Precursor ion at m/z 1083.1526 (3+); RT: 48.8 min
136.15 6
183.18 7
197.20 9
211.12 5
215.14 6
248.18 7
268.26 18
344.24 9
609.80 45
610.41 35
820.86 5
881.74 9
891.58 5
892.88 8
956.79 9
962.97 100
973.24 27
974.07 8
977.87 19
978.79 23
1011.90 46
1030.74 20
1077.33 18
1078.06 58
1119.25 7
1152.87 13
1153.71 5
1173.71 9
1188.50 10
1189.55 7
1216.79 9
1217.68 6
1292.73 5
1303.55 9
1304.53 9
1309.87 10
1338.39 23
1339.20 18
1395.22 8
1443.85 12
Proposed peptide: ITFPLGGESGTSQSEDSASSSSEDIEERDTK with an M+1 precursor
Confidence: about even
Peak identities:
1011.90: y29+++
1338.39: y26++
977.87: y18-NH3++ or y18-H2O++
1309.87: y25++
197.20: b2-H2O
1216.79: y23++
344.24: b3-H2O
248.18: y2
215.14: b2
820.86: y15++

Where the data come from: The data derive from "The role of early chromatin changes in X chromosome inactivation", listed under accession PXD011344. The biological material was derived from Mus musculus. Sample conditions: strain: TX1072 female embryonic stem cell line or derived clone; material: embryonic stem cell nuclear extract; extract: anti-FLAG immunoprecipitation, on-bead digest. Digestion: trypsin. Acquisition: HCD on Orbitrap Fusion. Fragment masses are of low resolution, good to about 0.5 m/z.